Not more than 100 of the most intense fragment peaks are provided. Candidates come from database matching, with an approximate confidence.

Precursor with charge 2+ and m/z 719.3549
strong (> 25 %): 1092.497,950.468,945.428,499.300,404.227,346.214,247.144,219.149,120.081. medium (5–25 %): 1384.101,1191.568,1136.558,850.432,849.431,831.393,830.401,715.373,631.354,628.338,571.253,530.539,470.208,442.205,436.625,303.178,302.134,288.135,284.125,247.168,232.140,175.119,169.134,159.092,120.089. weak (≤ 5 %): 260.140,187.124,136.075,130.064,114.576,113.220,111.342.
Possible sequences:
#1 FVVFDDSEPVQR (prob. 99%)
Molecular formula: C65H96N16O21
Precursor mass error: +1.1 ppm
Share of listed intensity explained: 67%
Backbone bonds with an ion: 9 of 11
Protein match: Ras GTPase-activating protein-binding protein 2 (G3BP2, Q9UN86)
Protein positions: 376-387
Precursor neutral mass: 1436.695 Da
Residues the ladder does not order: F1-V2, P9-V10
What each peak is:
* 120.08 = immonium F
* 175.12 = y1
* 219.15 = a2
* 247.14 = b2
* 303.18 = y2
* 346.21 = b3
* 499.30 = y4
* 628.34 = y5
* 715.37 = y6
* 830.40 = y7
* 945.43 = y8
* 1092.50 = y9
* 1191.57 = y10

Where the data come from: The sample was prepared from Homo sapiens. For these spectra the fragmentation method was HCD.